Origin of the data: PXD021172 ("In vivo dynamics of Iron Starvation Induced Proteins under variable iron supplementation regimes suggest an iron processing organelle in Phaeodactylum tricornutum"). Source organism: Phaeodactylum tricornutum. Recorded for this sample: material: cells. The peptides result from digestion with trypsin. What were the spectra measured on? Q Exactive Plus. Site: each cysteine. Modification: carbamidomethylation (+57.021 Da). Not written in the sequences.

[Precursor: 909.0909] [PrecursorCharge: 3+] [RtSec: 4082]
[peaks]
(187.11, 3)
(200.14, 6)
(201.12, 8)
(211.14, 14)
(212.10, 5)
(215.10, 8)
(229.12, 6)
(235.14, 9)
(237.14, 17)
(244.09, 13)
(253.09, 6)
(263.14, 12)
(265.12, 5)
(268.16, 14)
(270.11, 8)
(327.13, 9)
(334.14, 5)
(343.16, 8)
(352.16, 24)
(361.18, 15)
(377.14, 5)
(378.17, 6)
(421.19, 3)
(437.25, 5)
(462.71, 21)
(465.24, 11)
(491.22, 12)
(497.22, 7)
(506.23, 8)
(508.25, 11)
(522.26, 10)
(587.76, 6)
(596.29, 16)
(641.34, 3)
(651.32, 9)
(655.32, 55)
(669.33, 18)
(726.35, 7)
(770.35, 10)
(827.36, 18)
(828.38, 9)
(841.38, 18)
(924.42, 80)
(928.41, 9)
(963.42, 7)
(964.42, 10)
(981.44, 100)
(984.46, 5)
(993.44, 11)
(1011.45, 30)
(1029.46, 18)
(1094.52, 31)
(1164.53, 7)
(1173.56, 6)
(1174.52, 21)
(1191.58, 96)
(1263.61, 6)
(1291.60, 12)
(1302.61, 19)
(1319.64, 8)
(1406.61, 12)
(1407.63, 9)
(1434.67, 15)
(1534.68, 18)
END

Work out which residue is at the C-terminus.
R (arginine).

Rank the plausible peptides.
VHDIGFGDSTYVDQPLGPGDFFGER 0.99

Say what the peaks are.
187.11,int. VD-CO
201.12,int. DI-CO
211.14,int. PL
212.10,int. GPG
215.10,int. VD
229.12,int. DI
235.14,int. YV-CO
237.14,b2
244.09,int. DQ
253.09,int. HD
263.14,int. YV
265.12,int. TY
268.16,int. PLG
270.11,int. PGD
327.13,int. GPGD
343.16,int. VDQ
352.16,b3
361.18,y3
377.14,int. GFGD
378.17,int. YVD
421.19,b8++
437.25,a4
462.71,y8++
465.24,b4
491.22,y9++
506.23,b10-H2O++
508.25,y4
522.26,b5
587.76,b11-H2O++
596.29,y11++
641.34,a6
651.32,b6-H2O
655.32,y5
669.33,b6
726.35,b7
770.35,y6
827.36,y7
841.38,b8
924.42,y8
928.41,b9
963.42,y9-H2O
964.42,y9-NH3
981.44,y9
1011.45,b10-H2O
1029.46,b10
1094.52,y10
1173.56,y11-H2O
1174.52,b11-H2O
1191.58,y11
1291.60,b12
1302.61,y12-NH3
1319.64,y12
1406.61,b13
1434.67,y13
1534.68,b14